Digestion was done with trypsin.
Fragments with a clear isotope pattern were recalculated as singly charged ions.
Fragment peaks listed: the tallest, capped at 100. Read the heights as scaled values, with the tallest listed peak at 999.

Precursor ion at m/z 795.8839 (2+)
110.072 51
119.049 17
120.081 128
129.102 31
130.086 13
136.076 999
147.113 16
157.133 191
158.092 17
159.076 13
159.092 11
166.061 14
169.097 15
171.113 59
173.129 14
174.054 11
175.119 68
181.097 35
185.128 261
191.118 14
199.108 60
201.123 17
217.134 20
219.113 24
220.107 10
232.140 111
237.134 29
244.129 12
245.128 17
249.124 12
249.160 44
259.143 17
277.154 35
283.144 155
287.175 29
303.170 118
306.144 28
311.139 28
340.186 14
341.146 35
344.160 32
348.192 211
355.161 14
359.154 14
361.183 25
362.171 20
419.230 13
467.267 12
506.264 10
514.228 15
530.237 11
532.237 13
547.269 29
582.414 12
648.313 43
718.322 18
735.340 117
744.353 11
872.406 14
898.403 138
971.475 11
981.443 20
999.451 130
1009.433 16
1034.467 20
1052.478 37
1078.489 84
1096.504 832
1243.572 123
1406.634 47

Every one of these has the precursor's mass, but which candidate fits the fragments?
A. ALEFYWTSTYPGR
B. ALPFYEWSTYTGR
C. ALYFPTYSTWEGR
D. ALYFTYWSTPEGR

ALYFPTYSTWEGR, labeled C.

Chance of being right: 99%
Interpreted peaks:
136.076 imm Y
1096.504 y(9)
185.128 b(2)
348.192 b(3)
157.133 a(2)
283.144 YF-CO internal
898.403 y(7)
999.451 y(8)
120.081 imm F
1243.572 y(10)
735.340 y(6)
232.140 y(2)
1078.489 y(9)-H2O
175.119 y(1)
199.108 PT internal
171.113 PT-CO internal
1406.634 y(11)
249.160 LY-CO internal
648.313 y(5)
181.097 PT-H2O internal
277.154 LY internal
344.160 y(3)-NH3
311.139 YF internal
361.183 y(3)
981.443 y(8)-H2O
362.171 PTY internal
217.134 FP-CO internal
718.322 y(6)-NH3
158.092 y(1)-NH3
245.128 FP internal
159.092 imm W
530.237 y(4)-NH3